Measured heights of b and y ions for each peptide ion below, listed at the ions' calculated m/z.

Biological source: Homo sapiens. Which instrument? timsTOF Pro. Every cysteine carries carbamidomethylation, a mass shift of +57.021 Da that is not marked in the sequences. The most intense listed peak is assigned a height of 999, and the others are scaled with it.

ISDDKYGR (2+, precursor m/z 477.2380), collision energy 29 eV
395.204 376 y3
523.299 576 y4
638.326 542 y5
753.353 999 y6
840.385 571 y7

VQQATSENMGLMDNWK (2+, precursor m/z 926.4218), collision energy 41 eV
447.235 999 y3
562.262 434 y4
615.310 729 b6
693.302 418 y5
858.395 221 b8
863.408 598 y7
989.436 811 b9
994.448 778 y8
1108.491 712 y9
1405.609 401 b13
1425.614 835 y12

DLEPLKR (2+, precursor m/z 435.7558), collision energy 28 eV
303.214 289 y2
358.161 115 b3
416.298 186 y3
513.351 999 y4
642.393 260 y5

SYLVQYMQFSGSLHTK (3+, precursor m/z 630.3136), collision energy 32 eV
248.160 357 y2
364.187 592 b3
463.255 314 b4
498.303 507 y4
642.357 757 y6
713.843 956 y12 2+
729.389 557 y7
754.377 350 b6
876.457 421 y8
1004.516 999 y9
1013.476 535 b8
1135.556 164 y10

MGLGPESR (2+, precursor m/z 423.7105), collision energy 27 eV
262.151 250 y2
302.153 307 b3
391.194 385 y3
488.246 368 y4
545.268 682 y5
658.352 280 y6
715.373 999 y7

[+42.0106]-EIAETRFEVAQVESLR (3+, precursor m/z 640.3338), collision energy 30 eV
509.746 724 b8 2+
559.280 496 b9 2+
589.314 551 y10 2+
658.828 421 b11 2+
708.362 126 b12 2+
772.883 527 b13 2+
802.442 999 y7
816.399 354 b14 2+
889.441 374 b7
901.510 177 y8
1018.484 437 b8
1117.552 291 b9
1316.648 279 b11